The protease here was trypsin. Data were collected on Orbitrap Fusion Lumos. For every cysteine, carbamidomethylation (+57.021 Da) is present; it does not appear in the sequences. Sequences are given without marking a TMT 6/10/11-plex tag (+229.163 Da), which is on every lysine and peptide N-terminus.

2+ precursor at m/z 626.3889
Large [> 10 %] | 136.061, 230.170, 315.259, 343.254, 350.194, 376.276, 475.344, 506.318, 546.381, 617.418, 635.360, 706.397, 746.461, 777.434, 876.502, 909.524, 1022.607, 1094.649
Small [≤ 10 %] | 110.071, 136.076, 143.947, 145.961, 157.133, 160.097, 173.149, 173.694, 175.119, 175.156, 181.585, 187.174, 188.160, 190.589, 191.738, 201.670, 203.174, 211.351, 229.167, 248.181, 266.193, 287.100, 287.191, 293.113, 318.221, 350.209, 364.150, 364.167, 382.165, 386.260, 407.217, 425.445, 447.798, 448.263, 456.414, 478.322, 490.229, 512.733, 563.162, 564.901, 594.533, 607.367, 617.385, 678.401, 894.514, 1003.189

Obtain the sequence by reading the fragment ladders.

The precursor ion at m/z 626.3889 carries charge 2+, so its neutral mass is 1250.763 Da.

Stepping through the y ions from the C-terminus, beginning from water plus a proton (19.018):
y1 376.276: +357.258 = K(+229.16)
y2 475.344: +99.068 = V
y3 546.381: +71.037 = A
y4 617.418: +71.037 = A
y5 746.461: +129.043 = E
y6 909.524: +163.063 = Y
The whole peptide (MH+) lies 342.25 above the last y ion, matching L/I with the terminal +229.16

Beginning at a proton (1.007), read the b ions from the N-terminus:
b1 343.254: +342.247 = L/I with the terminal +229.16
b2 506.318: +163.064 = Y
b3 635.360: +129.042 = E
b4 706.397: +71.037 = A
b5 777.434: +71.037 = A
b6 876.502: +99.068 = V
Difference between MH+ less water and the last b ion: 357.26 = K(+229.16)

The peptide in the match is LYEAAVK, at 1250.764 Da by calculation. Caveat: nothing in these steps tells L from I.

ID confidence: 0.99
Peaks accounted for: 136.076 -> Imm-Y; 230.170 -> cleaved tag; 293.113 -> internal-YE; 315.259 -> a1; 343.254 -> b1; 364.150 -> internal-YEA; 376.276 -> y1; 475.344 -> y2; 478.322 -> a2; 506.318 -> b2; 546.381 -> y3; 607.367 -> a3; 617.385 -> parent-18^2; 617.418 -> y4; 635.360 -> b3; 678.401 -> a4; 706.397 -> b4; 746.461 -> y5; 777.434 -> b5; 876.502 -> b6; 909.524 -> y6